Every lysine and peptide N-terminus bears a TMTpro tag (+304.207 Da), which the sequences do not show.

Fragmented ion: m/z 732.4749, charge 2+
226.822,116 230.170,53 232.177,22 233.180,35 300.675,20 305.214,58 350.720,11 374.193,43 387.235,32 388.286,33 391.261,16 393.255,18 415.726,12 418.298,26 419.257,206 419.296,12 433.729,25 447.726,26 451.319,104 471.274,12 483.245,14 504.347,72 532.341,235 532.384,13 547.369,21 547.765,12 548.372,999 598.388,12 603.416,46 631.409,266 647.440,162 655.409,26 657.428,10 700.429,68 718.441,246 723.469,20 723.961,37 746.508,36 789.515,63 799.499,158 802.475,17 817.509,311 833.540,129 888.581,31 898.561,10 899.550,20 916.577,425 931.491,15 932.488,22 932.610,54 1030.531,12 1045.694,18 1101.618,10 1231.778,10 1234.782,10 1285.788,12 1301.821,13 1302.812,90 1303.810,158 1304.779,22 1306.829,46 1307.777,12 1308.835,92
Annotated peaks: y2 = 548.372, b6 = 916.577, b5 = 817.509, b3 = 631.409, b4 = 718.441, b2 = 532.341, b1 = 419.257, y3 = 647.440, b5-H2O = 799.499, y5 = 833.540, y1 = 451.319, a2 = 504.347, b4-H2O = 700.429, a5 = 789.515, tag ion = 305.214, y6 = 932.610, a3 = 603.416, parent-NH3++ = 723.961, y4 = 746.508, a6 = 888.581, parent-H2O++ = 723.469, b6-NH3 = 899.550, y7 = 1045.694, a1 = 391.261, b6-H2O = 898.561
Leading candidate: NLVSVVPK
Reliability: secure
Modifications: only the fixed ones | Molecular formula: C55[13C]14H120N12[15N]4O17 | Calculated mass: 1462.9368 Da | Mass error: -1.1 ppm | Protein's organism: Bdellovibrio bacteriovorus

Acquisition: Origin (species): Bdellovibrio bacteriovorus HD100. For digestion, trypsin was used. The instrument used was Orbitrap Fusion Lumos.